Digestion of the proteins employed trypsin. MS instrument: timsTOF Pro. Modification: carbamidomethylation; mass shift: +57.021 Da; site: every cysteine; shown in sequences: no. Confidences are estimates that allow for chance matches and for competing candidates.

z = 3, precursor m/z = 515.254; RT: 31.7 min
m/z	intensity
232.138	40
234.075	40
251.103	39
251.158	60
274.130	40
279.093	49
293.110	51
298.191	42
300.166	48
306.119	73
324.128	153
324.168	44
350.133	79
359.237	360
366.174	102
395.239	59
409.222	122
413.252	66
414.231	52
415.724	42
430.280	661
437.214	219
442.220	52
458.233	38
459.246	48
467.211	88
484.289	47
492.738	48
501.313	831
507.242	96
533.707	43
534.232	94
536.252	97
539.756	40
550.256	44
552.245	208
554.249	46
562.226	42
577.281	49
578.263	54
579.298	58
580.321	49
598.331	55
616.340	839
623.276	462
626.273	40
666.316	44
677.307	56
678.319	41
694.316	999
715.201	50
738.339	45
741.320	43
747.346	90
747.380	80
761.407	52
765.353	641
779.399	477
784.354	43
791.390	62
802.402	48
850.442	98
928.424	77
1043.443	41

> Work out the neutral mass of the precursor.
Take the m/z, subtract 1.00728, multiply what remains by 3, and you get 1542.740 Da.

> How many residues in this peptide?
The peptide is 15 residues long.

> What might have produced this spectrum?
DAHIDAAAYDAALAR [confident, 99%]

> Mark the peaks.
b7 694.316; y6 616.340; y5 501.313; y4 430.280; b8 765.353; y7 779.399; b6 623.276; y3 359.237; b4 437.214; b5 552.245; b3 324.128; a4 409.222; internal HID 366.174; y8 850.442; b5-H2O 534.232; b8-H2O 747.346; internal AYD 350.133; b9 928.424; b3-H2O 306.119; y4-NH3 413.252; y5²⁺ 251.158; y6-H2O 598.331; y6-NH3²⁺ 300.166; y5-NH3 484.289; a7 666.316; b10 1043.443

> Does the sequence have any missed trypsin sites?
Zero.

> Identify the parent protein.
Acetyl-coenzyme A synthetase (acsA, Q9A2I0), residues 17 to 31.

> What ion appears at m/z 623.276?
That's b6 at m/z 623.276, in other words the first 6 residues (DAHIDA), charge 1+.